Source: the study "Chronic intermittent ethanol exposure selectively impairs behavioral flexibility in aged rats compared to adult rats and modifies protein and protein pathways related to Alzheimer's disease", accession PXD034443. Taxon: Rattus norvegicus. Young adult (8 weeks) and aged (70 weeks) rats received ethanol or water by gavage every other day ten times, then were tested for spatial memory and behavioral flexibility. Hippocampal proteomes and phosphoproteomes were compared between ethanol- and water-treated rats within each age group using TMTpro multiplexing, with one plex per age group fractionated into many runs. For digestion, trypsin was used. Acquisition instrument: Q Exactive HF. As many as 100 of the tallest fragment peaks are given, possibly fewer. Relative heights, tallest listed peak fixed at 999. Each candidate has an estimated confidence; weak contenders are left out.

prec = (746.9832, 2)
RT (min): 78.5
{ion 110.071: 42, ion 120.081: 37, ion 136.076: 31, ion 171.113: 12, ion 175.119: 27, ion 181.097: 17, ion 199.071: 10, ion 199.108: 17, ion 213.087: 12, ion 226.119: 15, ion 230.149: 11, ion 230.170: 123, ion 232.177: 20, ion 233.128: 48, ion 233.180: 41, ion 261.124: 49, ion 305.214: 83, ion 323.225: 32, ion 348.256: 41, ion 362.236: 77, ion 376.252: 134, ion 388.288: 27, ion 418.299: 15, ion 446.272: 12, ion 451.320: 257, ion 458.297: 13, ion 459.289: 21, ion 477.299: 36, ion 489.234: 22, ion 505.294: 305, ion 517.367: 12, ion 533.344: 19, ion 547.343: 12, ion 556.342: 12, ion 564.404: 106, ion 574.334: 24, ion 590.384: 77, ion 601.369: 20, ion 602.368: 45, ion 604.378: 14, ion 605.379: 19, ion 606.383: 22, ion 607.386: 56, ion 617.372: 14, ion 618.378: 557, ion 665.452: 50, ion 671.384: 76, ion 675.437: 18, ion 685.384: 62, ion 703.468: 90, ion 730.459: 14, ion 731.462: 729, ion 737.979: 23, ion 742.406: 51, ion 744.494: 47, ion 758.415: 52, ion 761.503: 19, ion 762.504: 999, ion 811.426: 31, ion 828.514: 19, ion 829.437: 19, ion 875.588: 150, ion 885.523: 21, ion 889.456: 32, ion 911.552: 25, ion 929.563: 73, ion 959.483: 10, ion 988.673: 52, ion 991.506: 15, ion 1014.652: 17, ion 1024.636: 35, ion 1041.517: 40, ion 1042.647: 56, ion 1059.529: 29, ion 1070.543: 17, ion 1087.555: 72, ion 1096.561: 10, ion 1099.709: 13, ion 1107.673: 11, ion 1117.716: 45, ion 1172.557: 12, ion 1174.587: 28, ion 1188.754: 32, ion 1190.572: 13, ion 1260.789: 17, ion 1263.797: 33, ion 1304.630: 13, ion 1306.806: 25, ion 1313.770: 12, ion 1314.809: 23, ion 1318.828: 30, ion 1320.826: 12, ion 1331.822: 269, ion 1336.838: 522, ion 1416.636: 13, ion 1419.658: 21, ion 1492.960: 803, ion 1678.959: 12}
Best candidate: (+304.21)-AELLPTIK(+304.21) - very high
Modified residues: a TMTpro tag on the N-terminus and a TMTpro tag on K8
Calculated mass: 1491.9522 Da
Error: -0.2 ppm
Matched intensity: 65%
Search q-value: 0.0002
Protein match: GPI inositol-deacylase (Pgap1, Q765A7)
Protein's organism: Rattus norvegicus
Measured neutral mass: 1491.952 Da
Order taken from the database: none
Peaks accounted for: int(PT-CO) = 171.11, int(PT-H2O) = 181.10, int(PT) = 199.11, intact tag = 305.21, a1 = 348.26, b1 = 376.25, y1 = 451.32, a2 = 477.30, b2 = 505.29, y2 = 564.40, a3 = 590.38, b3 = 618.38, y3 = 665.45, a4 = 703.47, b4 = 731.46, parent-H2O 2+ = 737.98, y4-H2O = 744.49, y4 = 762.50, b5 = 828.51, y5 = 875.59, b6-H2O = 911.55, b6 = 929.56, y6 = 988.67, a7 = 1014.65, b7-H2O = 1024.64, b7 = 1042.65, y7-H2O = 1099.71, y7 = 1117.72, parent = 1492.96